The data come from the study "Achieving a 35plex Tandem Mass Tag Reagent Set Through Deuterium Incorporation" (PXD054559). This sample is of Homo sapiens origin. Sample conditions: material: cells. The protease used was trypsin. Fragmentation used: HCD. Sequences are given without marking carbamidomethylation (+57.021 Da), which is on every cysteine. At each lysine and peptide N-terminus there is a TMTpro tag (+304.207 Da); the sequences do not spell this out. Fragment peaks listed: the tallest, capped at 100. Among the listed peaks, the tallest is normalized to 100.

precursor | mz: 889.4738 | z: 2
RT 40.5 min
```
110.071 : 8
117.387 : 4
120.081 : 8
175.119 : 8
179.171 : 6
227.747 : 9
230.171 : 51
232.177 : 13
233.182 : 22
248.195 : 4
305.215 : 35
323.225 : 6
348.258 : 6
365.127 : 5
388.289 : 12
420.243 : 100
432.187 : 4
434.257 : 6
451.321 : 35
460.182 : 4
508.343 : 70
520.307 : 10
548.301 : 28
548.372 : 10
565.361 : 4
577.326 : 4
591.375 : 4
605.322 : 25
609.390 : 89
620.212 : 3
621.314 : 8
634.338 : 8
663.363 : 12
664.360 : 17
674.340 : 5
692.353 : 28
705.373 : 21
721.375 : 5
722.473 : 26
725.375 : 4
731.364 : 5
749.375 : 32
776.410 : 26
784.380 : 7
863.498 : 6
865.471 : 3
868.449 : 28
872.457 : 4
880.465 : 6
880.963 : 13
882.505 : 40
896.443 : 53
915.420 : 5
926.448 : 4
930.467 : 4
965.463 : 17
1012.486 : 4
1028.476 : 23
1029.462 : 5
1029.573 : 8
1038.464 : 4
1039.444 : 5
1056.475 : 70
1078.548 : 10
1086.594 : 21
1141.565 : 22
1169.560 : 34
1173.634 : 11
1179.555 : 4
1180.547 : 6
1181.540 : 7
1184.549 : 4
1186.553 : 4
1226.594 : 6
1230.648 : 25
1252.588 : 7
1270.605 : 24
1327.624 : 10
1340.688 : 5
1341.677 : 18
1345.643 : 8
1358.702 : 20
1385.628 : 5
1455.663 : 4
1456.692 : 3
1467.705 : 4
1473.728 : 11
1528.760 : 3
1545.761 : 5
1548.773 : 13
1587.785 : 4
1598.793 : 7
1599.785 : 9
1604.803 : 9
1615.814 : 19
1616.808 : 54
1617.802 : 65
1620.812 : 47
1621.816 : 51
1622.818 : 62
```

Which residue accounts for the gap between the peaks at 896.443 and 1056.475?
The two peaks differ by 160.032; this matches cysteine (C) with carbamidomethylation, residue mass 160.031.

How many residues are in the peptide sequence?
11 residues long.

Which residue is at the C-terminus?
It is lysine (K).

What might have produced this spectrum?
DQGSGFCITGK
Conf.: 99%

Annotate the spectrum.
420.243  b1+
609.390  y3+
508.343  y2+
1056.475  b7+
896.443  b6+
882.505  y5+
451.321  y1+
305.215  intact tag
1169.560  b8+
749.375  b5+
548.301  b2+
692.353  b4+
868.449  a6+
722.473  y4+
1230.648  y9+
605.322  b3+
1270.605  b9+
1028.476  a7+
1141.565  a8+
1086.594  y7+
1358.702  y10+
1341.677  y10-NH3+
664.360  a4+
880.963  precursor-NH3++
1173.634  y8+
1327.624  b10+
520.307  a2+
1029.573  y6+
120.081  immonium F
1252.588  b9-H2O+
880.465  precursor-H2O++
674.340  b4-H2O+
1340.688  y10-H2O+
731.364  b5-H2O+
365.127  int(GFC)
1039.444  b7-NH3+
1038.464  b7-H2O+
577.326  a3+
591.375  y3-H2O+
865.471  y5-NH3+

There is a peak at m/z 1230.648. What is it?
m/z 1230.648: y9+, the last 9 residues (GSGFCITGK), charge 1+.

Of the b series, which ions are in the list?
b1, b2, b3, b4, b5, b6, b7, b8, b9 and b10.

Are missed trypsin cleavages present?
There are none.

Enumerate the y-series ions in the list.
y1, y2, y3, y4, y5, y6, y7, y8, y9 and y10.